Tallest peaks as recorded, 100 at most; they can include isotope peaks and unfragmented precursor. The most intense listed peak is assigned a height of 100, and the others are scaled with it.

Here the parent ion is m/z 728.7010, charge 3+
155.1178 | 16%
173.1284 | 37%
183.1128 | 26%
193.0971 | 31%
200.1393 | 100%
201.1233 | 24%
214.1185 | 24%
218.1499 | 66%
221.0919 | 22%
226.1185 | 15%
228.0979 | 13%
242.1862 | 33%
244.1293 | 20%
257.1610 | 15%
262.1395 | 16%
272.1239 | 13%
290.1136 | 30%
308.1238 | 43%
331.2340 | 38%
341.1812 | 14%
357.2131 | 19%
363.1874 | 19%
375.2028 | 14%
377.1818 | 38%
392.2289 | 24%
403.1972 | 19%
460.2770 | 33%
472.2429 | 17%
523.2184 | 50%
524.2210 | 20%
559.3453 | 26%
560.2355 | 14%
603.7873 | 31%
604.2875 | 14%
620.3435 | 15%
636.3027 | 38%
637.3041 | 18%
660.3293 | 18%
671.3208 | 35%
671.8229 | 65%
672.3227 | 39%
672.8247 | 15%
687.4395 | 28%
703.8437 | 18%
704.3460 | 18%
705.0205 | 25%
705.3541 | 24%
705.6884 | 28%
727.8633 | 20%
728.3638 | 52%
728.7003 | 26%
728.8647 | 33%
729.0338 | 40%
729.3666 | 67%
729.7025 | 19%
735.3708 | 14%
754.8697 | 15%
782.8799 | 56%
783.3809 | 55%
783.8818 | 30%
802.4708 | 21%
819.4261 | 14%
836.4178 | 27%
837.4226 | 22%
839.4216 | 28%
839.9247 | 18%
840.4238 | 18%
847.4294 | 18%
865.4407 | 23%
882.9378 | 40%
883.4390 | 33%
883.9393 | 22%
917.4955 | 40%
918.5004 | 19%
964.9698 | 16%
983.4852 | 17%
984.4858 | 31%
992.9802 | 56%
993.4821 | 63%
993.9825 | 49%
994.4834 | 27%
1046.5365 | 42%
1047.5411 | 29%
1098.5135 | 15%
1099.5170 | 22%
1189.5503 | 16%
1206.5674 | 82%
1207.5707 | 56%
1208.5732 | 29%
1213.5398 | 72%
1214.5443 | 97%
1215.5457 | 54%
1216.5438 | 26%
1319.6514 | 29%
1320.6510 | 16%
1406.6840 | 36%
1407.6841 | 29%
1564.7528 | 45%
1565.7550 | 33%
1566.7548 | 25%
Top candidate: AKGYSIGTSLC(cam)EDDKVELAK
Est. probability: 99%
Alternative assignments: none close
Mods: carbamidomethylation on C11
Precursor error: +1.5 ppm
Backbone bonds with an ion: 17 of 19
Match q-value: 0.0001
Fragment ions:
  183.1128 b2-NH3
  193.0971 internal GY-CO
  200.1393 b2
  201.1233 y2-NH3
  218.1499 y2
  221.0919 internal GY
  244.1293 internal DK
  257.1610 b3
  290.1136 internal GYS-H2O
  308.1238 internal GYS
  331.2340 y3
  357.2131 internal KVE
  403.1972 b4-NH3
  460.2770 y4
  472.2429 internal DKVE
  559.3453 y5
  603.7873 y10²⁺
  604.2875 y10²⁺ 13C
  620.3435 b6
  660.3293 y11²⁺
  687.4395 y6
  703.8437 y12²⁺
  704.3460 y12²⁺ 13C
  705.0205 y19³⁺
  705.3541 y19³⁺ 13C
  705.6884 y19³⁺ 13C2
  728.7003 parent³⁺
  729.0338 parent³⁺ 13C
  729.3666 parent³⁺ 13C2
  729.7025 parent³⁺ 13C3
  782.8799 y14²⁺
  783.3809 y14²⁺ 13C
  783.8818 y14²⁺ 13C2
  802.4708 y7
  839.4216 y15²⁺
  839.9247 y15²⁺ 13C
  840.4238 y15²⁺ 13C2
  847.4294 b9-H2O
  865.4407 b9
  882.9378 y16²⁺
  883.4390 y16²⁺ 13C
  883.9393 y16²⁺ 13C2
  917.4955 y8
  918.5004 y8 13C
  992.9802 y18²⁺
  993.4821 y18²⁺ 13C
  993.9825 y18²⁺ 13C2
  994.4834 y18²⁺ 13C3
  1046.5365 y9
  1047.5411 y9 13C
  1189.5503 y10-NH3
  1206.5674 y10
  1207.5707 y10 13C
  1208.5732 y10 13C2
  1319.6514 y11
  1320.6510 y11 13C
  1406.6840 y12
  1407.6841 y12 13C
  1564.7528 y14
  1565.7550 y14 13C
  1566.7548 y14 13C2

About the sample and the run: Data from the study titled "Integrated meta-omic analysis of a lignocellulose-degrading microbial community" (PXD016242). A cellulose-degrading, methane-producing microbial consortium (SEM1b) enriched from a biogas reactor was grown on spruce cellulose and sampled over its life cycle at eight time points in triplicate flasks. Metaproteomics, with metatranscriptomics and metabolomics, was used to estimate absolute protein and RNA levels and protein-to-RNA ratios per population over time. Sample details: organism: SEM1b microbial consortium (Ruminiclostridium thermocellum, Coprothermobacter proteolyticus, Methanothermobacter thermautotrophicus and others); material: cells from culture; medium: spruce cellulose medium; time: 23 h. The proteins had been digested by trypsin. Spectra from Q Exactive, fragmentation method HCD.